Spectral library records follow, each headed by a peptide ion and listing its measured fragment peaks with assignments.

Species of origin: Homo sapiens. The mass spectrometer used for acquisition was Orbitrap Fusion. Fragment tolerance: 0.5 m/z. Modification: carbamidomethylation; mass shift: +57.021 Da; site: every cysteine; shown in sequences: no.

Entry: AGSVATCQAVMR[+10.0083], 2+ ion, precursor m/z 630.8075
- 120.1 | 9;
- 129.1 | 13 (b2);
- 133.1 | 9;
- 136.0 | 8;
- 137.1 | 9;
- 141.1 | 10;
- 143.1 | 9;
- 159.1 | 16;
- 171.1 | 10;
- 173.1 | 7;
- 185.1 | 32 (y1);
- 187.1 | 7;
- 198.1 | 18 (b3-H2O);
- 199.1 | 6;
- 200.2 | 6;
- 216.1 | 21 (b3);
- 223.1 | 15;
- 226.1 | 9;
- 242.1 | 7;
- 244.2 | 6;
- 267.1 | 7;
- 269.1 | 27;
- 270.0 | 8;
- 287.1 | 12 (a4);
- 297.1 | 12 (b4-H2O);
- 298.1 | 10;
- 299.1 | 9;
- 315.2 | 9 (b4);
- 316.1 | 14 (y2);
- 340.3 | 6;
- 341.2 | 6;
- 368.1 | 6 (b5-H2O);
- 415.2 | 9 (y3);
- 440.5 | 6;
- 441.4 | 6;
- 464.5 | 8;
- 486.3 | 12 (y4);
- 497.3 | 6;
- 498.3 | 6;
- 512.3 | 6;
- 514.3 | 6;
- 567.4 | 6;
- 585.3 | 6;
- 613.3 | 6;
- 614.3 | 22 (y5);
- 621.5 | 7;
- 656.4 | 6;
- 657.3 | 6;
- 743.4 | 10;
- 744.4 | 14;
- 774.3 | 34 (y6);
- 775.4 | 14 (b8);
- 875.4 | 71 (y7);
- 876.3 | 29 (y7 13C);
- 881.5 | 7;
- 928.4 | 13 (b10-NH3 or y8-H2O);
- 929.4 | 8;
- 945.4 | 7 (b10);
- 946.4 | 100 (y8);
- 947.4 | 44 (y8 13C);
- 995.5 | 7;
- 1045.4 | 7 (y9);
- 1046.4 | 6;
- 1047.4 | 7
Match probability: 0.99